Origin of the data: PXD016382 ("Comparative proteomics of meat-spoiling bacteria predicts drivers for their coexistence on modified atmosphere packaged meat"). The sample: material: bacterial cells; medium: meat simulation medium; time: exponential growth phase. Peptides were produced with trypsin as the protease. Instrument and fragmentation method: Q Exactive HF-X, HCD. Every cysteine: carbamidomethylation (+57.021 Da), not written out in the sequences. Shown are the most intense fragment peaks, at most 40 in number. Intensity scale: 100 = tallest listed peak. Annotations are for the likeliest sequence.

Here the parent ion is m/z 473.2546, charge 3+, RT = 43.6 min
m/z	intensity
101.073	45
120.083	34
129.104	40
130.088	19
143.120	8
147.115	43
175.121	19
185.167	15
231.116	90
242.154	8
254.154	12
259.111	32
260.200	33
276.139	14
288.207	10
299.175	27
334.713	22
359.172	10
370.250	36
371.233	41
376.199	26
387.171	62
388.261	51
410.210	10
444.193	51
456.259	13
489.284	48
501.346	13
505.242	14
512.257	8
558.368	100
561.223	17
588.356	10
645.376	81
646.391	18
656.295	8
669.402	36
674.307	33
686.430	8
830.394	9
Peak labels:
175.121 y1
376.199 y3
489.284 y4
588.356 y5
645.376 y6
561.223 b5
674.307 b6
830.394 b8
359.172 y3-NH3
656.295 b6-H2O
Candidates, best first: {"DSKDDIVGVINSR": "99%"}
Calculated mass: 1416.7209 Da
Explained intensity: 22%
Cleavages seen: 7 of 12
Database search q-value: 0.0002
Taxon: Carnobacterium maltaromaticum